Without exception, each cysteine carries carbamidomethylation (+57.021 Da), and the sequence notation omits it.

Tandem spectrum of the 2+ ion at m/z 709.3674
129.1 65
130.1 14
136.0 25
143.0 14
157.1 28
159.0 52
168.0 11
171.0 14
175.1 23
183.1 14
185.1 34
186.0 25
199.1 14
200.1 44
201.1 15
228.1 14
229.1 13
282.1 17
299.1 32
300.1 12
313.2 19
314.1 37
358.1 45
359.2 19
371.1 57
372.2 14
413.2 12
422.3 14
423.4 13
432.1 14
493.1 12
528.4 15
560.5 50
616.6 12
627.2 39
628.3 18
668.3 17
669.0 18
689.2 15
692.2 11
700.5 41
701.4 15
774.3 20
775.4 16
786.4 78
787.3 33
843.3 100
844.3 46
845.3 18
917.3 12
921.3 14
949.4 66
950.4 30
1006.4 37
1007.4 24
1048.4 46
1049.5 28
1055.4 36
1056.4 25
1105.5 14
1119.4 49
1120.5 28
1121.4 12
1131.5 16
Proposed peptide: QGLPTM[Oxidation]FPQNLR
Conf.: 90%
Alternatives: none found
Modified residues: oxidation on M6 | Chemical formula: C62H100N18O18S | Theoretical neutral mass: 1416.7184 Da | Mass error: +1.3 ppm | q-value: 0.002 | Observed mass: 1416.720 Da | Stretches of unproven order: Q1-G2, P4-T5, P8-L11
Assigned peaks:
y1-H2O: 157.1
b2-H2O: 168.0
y1: 175.1
b3-NH3: 282.1
b3: 299.1
y9^2: 560.5
y10^2: 616.6
y5: 627.2
y5 isotope: 628.3
parent-H2O^2: 700.5
y6: 774.3
y7: 921.3
y9: 1119.4
y9 isotope: 1120.5

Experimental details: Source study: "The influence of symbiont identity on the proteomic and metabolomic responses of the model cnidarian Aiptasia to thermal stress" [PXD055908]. organism=Exaiptasia diaphana. Sample conditions: material: host tissue fraction (symbionts removed). The proteins were cleaved with trypsin. The mass spectrometer used was Orbitrap Fusion Lumos, with HCD as the fragmentation method. Fragments were measured at unit resolution, so match them within 0.5 m/z.